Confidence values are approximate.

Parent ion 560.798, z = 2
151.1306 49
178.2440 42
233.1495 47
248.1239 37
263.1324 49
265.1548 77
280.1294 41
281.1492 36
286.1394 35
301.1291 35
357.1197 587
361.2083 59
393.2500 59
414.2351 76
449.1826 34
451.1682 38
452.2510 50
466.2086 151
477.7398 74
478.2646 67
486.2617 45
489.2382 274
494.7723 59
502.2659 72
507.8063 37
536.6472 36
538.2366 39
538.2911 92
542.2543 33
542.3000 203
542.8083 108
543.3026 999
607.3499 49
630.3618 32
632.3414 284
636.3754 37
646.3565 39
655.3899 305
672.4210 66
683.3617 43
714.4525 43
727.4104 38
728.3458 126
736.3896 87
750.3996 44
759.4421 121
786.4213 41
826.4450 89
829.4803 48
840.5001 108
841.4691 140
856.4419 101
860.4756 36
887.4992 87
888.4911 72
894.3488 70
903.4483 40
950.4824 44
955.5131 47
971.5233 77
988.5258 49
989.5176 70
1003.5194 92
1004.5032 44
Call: GLDVEDVKFV (prob. 0.90)
Mods: none | Calculated mass: 1119.5812 Da | Explained intensity: 11% | Backbone bonds with an ion: 7 of 9
Fragment ions:
y2 265.1548
b3 286.1394
y3 393.2500
y5 607.3499
b7 728.3458
y6 736.3896
b8 856.4419
y8 950.4824
b9 1003.5194
Probably mixed in: ARSNLIWNF (2+), giving y2 280.1294, y3 466.2086, b6 655.3899, b7 841.4691, b8 955.5131

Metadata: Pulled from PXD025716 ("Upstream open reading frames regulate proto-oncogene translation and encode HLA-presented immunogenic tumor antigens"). Sample: Homo sapiens. The sample: material: CD34-enriched hematopoietic progenitor cells from mobilized blood; clinical group: benign (no hematological malignancy); extract: HLA class I peptides (W6/32 immunoaffinity); method: nano-LC-MS/MS, Orbitrap Fusion Lumos, CID, positive. Protease digestion: not performed. Fragmentation mode: CID.